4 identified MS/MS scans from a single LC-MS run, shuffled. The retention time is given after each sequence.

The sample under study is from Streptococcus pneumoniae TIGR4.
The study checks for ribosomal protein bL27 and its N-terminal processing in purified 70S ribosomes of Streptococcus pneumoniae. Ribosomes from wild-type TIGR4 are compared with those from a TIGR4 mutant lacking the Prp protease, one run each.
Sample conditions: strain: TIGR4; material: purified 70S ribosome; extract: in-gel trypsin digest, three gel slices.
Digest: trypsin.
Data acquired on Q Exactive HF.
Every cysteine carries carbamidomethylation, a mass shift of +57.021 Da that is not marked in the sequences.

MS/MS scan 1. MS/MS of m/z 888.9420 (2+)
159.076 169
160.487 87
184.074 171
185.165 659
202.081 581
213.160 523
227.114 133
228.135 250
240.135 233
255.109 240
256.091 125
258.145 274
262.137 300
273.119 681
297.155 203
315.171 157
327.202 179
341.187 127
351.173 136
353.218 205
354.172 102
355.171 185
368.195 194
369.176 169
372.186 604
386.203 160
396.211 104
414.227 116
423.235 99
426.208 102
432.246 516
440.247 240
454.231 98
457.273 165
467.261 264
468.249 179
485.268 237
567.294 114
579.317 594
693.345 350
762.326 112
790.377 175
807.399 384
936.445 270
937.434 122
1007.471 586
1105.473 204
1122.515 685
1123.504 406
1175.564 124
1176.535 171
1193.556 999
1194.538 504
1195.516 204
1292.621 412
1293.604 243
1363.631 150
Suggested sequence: VLNSAVAN(+0.98)AENNFGLDK (prob. 98%)
Fragment matches: 159.076 internal SA, 185.165 a2, 202.081 internal NS, 213.160 b2, 228.135 internal LN, 240.135 internal SAV-18, 255.109 internal NSA-18, 258.145 internal SAV, 262.137 y2, 273.119 internal NSA, 327.202 b3, 372.186 internal NSAV, 386.203 internal LNSA, 414.227 b4, 432.246 y4, 467.261 b5-18, 468.249 b5-17, 485.268 b5, 579.317 y5, 693.345 y6, 790.377 y7-17, 807.399 y7, 936.445 y8, 1007.471 y9, 1105.473 y10-17, 1122.515 y10, 1176.535 y11-17, 1193.556 y11, 1292.621 y12, 1363.631 y13
Eluted at 58.9 min

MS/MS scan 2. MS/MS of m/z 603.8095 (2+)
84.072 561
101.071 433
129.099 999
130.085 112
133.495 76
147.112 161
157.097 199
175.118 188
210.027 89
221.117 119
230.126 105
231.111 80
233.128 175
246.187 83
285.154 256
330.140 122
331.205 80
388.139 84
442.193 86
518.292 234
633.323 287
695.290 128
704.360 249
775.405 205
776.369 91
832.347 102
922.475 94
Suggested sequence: GVQFAAN(+0.98)GSQVK (prob. 99%)
Fragment matches: 101.071 Q immonium, 130.085 y1-17, 147.112 y1, 157.097 b2, 285.154 b3, 518.292 y5, 633.323 y6, 704.360 y7, 775.405 y8, 922.475 y9
Eluted at 42.0 min

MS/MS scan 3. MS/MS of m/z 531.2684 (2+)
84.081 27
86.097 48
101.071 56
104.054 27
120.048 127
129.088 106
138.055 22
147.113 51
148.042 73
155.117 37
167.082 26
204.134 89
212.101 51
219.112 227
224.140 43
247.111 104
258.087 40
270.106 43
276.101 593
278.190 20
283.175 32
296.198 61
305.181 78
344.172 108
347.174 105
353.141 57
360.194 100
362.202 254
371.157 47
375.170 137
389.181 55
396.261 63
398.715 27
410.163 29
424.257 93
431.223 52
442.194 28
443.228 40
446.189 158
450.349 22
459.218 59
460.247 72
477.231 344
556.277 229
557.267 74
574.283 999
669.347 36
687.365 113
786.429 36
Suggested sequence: GAM(+15.99)VLPN(+0.98)GTGK (prob. 99%)
Fragment matches: 84.081 K-17 immonium, 86.097 L/I immonium, 101.071 a2, 104.054 M immonium, 147.113 y1, 204.134 y2, 212.101 b3-64, 247.111 internal M(+15.99)V, 258.087 b3-18, 270.106 internal PN(+0.98)G, 276.101 b3, 305.181 y3, 347.174 a4, 360.194 internal M(+15.99)VL, 362.202 y4, 371.157 internal PN(+0.98)GT, 375.170 b4, 424.257 b5-64, 459.218 y5-18, 477.231 y5, 556.277 y6-18, 574.283 y6, 687.365 y7, 786.429 y8
Eluted at 43.5 min

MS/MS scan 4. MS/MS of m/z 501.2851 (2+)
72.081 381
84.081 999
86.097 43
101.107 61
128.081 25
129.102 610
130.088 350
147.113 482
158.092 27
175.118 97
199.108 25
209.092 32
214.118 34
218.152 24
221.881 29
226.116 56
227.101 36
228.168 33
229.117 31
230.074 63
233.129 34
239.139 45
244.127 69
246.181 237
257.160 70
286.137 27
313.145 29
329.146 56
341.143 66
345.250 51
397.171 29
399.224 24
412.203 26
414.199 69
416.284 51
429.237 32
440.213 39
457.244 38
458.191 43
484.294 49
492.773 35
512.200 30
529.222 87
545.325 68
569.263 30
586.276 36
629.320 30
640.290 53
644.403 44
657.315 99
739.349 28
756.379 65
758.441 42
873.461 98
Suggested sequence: KDNVEAVVK (prob. 99%)
Fragment matches: 72.081 V immonium, 84.081 K-17 immonium, 101.107 a1, 129.102 y1-18, 130.088 y1-17, 147.113 y1, 214.118 internal NV, 226.116 b2-18, 227.101 b2-17, 228.168 y2-18, 229.117 internal VE, 230.074 internal DN, 244.127 b2, 246.181 y2, 329.146 internal DNV, 341.143 b3-17, 345.250 y3, 399.224 internal VEAV, 416.284 y4, 440.213 b4-17, 457.244 b4, 492.773 precursor-17^2, 545.325 y5, 569.263 b5-17, 586.276 b5, 629.320 a6, 640.290 b6-17, 644.403 y6, 657.315 b6, 739.349 b7-17, 756.379 b7, 758.441 y7, 873.461 y8
Eluted at 28.9 min